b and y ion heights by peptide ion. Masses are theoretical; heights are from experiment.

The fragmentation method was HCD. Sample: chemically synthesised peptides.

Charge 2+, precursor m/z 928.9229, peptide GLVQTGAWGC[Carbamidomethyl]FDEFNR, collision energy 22
171.113 8 b2
175.119 6 y1
270.181 17 b3
289.162 11 y2
398.240 15 b4
436.230 11 y3
499.287 20 b5
556.309 8 b6
565.273 12 y4
615.753 1 y9²⁺
627.346 23 b7
679.783 1 y11²⁺
680.300 12 y5
730.307 8 y12²⁺
794.336 63 y13²⁺
813.425 33 b8
827.368 13 y6
843.870 34 y14²⁺
870.447 7 b9
900.412 3 y15²⁺
987.399 17 y7
1030.477 7 b10
1044.420 100 y8
1177.546 3 b11
1230.500 74 y9
1292.573 4 b12
1301.537 25 y10
1358.558 66 y11
1421.615 5 b13
1459.606 53 y12
1568.684 4 b14
1587.665 14 y13
1682.727 3 b15

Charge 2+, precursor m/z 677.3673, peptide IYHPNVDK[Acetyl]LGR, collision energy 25
277.155 1 b2
414.214 67 b3
470.764 8 y8²⁺
515.330 5 y4
539.294 77 y9²⁺
620.825 9 y10²⁺
630.357 3 y5
724.378 1 b6
729.425 1 y6
839.405 3 b7
843.468 4 y7
940.521 100 y8
1077.580 5 y9
1122.594 1 b9

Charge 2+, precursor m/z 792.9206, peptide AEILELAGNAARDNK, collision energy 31
147.113 6 y1
201.087 45 b2
261.156 27 y2
314.171 91 b3
376.183 4 y3
427.255 33 b4
458.733 2 y9²⁺
515.275 7 y10²⁺
532.284 8 y4
556.298 46 b5
579.797 12 y11²⁺
603.321 11 y5
636.339 34 y12²⁺
669.382 17 b6
674.358 10 y6
692.881 30 y13²⁺
740.419 9 b7
757.402 4 y14²⁺
788.401 20 y7
797.440 1 b8
845.422 100 y8
911.483 2 b9
916.460 100 y9
982.520 3 b10
1029.544 66 y10
1158.586 57 y11
1209.659 4 b12
1271.670 26 y12
1324.686 17 b13
1384.754 5 y13
1438.729 4 b14

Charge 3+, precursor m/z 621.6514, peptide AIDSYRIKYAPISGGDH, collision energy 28
156.077 58 y1
185.128 36 b2
271.104 7 y2
300.155 11 b3
328.125 6 y3
341.661 82 y7²⁺
377.180 10 y8²⁺
385.147 19 y4
387.187 2 b4
472.179 73 y5
474.269 2 b8²⁺
555.801 21 b9²⁺
585.263 22 y6
591.319 33 b10²⁺
639.846 3 b11²⁺
657.352 2 y12²⁺
682.315 90 y7
696.388 3 b12²⁺
706.352 6 b6
738.883 4 y13²⁺
739.904 3 b13²⁺
753.353 19 y8
782.399 20 y14²⁺
819.436 7 b7
839.913 100 y15²⁺
854.439 14 b16²⁺
896.455 6 y16²⁺
916.416 11 y9
947.531 14 b8
1044.511 1 y10
1110.594 8 b9
1181.631 21 b10

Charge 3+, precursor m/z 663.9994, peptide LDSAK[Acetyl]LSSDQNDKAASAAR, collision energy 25
229.118 12 b2
316.150 6 b3
337.701 2 y7²⁺
387.187 3 b4
404.225 3 y4
452.236 2 y9²⁺
475.262 2 y5
516.265 6 y10²⁺
546.299 3 y6
557.293 12 b5
573.779 6 y11²⁺
617.295 20 y12²⁺
660.811 97 y13²⁺
670.377 8 b6
674.394 2 y7
717.353 100 y14²⁺
757.409 1 b7
793.886 2 b15²⁺
802.405 46 y15²⁺
837.924 15 y16²⁺
872.921 1 b17²⁺
881.440 37 y17²⁺
938.953 18 y18²⁺

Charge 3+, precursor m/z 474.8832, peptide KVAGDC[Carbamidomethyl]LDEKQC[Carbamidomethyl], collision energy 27
179.048 26 y1
228.171 4 b2
299.208 7 b3
307.107 11 y2
316.147 10 b6²⁺
340.139 4 y5²⁺
356.229 2 b4
372.689 2 b7²⁺
396.681 4 y6²⁺
430.203 2 b8²⁺
435.202 19 y3
471.256 23 b5
476.697 2 y7²⁺
564.245 29 y4
622.801 10 b11²⁺
631.287 100 b6
647.774 1 y11²⁺
679.272 82 y5
744.371 9 b7
792.356 9 y6
859.398 5 b8
988.440 3 b9
1116.535 3 b10

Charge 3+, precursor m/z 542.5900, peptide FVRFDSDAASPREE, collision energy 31
148.060 30 y1
247.144 6 b2
265.632 23 y4²⁺
309.148 14 y5²⁺
333.174 3 b5²⁺
344.667 1 y6²⁺
376.690 2 b6²⁺
403.245 4 b3
433.204 6 y3
434.203 22 b7²⁺
469.722 13 b8²⁺
505.241 2 b9²⁺
530.257 100 y4
548.757 2 b10²⁺
550.314 2 b4
617.289 95 y5
665.341 17 b5
688.326 59 y6
690.313 7 y12²⁺
739.847 2 y13²⁺
752.373 7 b6
759.363 12 y7
867.400 53 b7
938.437 33 b8
1009.474 10 b9

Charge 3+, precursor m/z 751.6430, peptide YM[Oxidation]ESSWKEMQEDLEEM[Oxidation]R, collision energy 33
175.119 57 y1
311.106 100 b2
322.154 41 y2
440.149 32 b3
451.197 38 y3
529.218 6 b8²⁺
580.240 57 y4
693.324 60 y5
727.319 41 y11²⁺
808.351 54 y6
820.358 18 y12²⁺
863.874 16 y13²⁺
907.390 32 y14²⁺
937.393 59 y7
971.911 32 y15²⁺
1057.430 7 b8
1065.452 35 y8
1196.492 28 y9
1325.535 32 y10
1453.630 7 y11

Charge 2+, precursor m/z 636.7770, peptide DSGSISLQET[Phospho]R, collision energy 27
175.119 9 y1
203.066 12 b2
260.088 6 b3
347.120 29 b4
460.204 5 b5
463.721 3 y7²⁺
485.176 7 y3
547.236 3 b6
579.264 10 y10²⁺
613.234 9 y4
726.318 20 y5
813.350 100 y6
926.434 26 y7
1013.466 8 y8
1070.488 11 y9

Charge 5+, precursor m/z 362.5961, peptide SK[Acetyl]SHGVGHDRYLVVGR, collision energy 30
166.108 4 y3²⁺
173.092 4 b3²⁺
175.119 30 y1
232.140 74 y2
241.622 3 b4²⁺
258.145 14 b2
270.132 2 b5²⁺
331.209 100 y3
345.177 5 b3
368.516 25 b10³⁺
372.209 6 y9³⁺
391.216 2 y10³⁺
416.707 2 b8²⁺
422.871 16 b11³⁺
430.277 16 y4
431.767 8 y7²⁺
443.246 2 y12³⁺
460.565 4 b12³⁺
482.236 2 b4
488.932 8 y13³⁺
489.280 20 y8²⁺
517.943 3 y14³⁺
539.257 4 b5
543.361 2 y5
552.271 28 b10²⁺
557.809 5 y9²⁺
586.320 17 y10²⁺
633.802 17 b11²⁺
635.854 3 y11²⁺
638.326 3 b6
664.365 14 y12²⁺
690.344 6 b12²⁺
695.347 2 b7
706.425 2 y6

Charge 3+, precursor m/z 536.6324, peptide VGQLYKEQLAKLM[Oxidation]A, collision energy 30
157.097 23 b2
237.090 18 y2
285.156 36 b3
350.174 16 y3
398.240 4 b4
409.724 1 b7²⁺
473.753 2 b8²⁺
478.269 18 y4
524.297 28 y9²⁺
549.307 37 y5
561.303 6 b5
605.829 56 y10²⁺
662.371 66 y11²⁺
686.403 3 b12²⁺
726.400 16 y12²⁺
754.911 100 y13²⁺
759.921 2 b13²⁺
790.449 8 y7
818.441 3 b7
919.492 14 y8
946.499 3 b8
1047.587 6 y9
1210.650 3 y10